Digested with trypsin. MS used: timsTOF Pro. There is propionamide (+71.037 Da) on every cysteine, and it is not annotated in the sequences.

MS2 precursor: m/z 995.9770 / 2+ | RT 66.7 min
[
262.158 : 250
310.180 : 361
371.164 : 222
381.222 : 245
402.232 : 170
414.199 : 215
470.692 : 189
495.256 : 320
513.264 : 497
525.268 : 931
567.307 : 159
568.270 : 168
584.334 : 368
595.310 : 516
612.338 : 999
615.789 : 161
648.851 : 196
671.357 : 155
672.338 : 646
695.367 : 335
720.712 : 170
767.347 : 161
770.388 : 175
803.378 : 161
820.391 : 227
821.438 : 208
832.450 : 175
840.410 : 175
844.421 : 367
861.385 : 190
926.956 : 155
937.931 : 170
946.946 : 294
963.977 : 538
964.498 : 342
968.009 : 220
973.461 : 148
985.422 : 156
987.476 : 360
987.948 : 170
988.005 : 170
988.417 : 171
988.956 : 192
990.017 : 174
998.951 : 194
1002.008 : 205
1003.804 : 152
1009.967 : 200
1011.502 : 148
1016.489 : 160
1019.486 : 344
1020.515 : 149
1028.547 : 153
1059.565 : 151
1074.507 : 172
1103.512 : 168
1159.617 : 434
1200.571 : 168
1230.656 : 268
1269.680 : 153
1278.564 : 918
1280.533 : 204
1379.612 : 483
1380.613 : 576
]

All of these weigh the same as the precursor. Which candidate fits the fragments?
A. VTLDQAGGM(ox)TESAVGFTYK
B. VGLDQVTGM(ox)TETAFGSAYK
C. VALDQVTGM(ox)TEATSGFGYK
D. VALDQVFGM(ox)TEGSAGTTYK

Answer: B (VGLDQVTGM(ox)TETAFGSAYK). Number of matched b and y ions: 1 for A, 11 for B, 1 for C and 1 for D.

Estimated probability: 99%
Fragment matches:
y2 310.180
y5 525.268
y6 672.338
y8 844.421
y9 973.461
y10 1074.507
y12 1278.564
y13 1379.612
y16(2+) 861.385
b5 513.264
b6 612.338
y18-17(2+) 937.931
b5-18 495.256
b6-17 595.310
b7-18 695.367
p-64(2+) 963.977
p-17(2+) 987.476
int(GLDQ) 414.199
y13 iso1 1380.613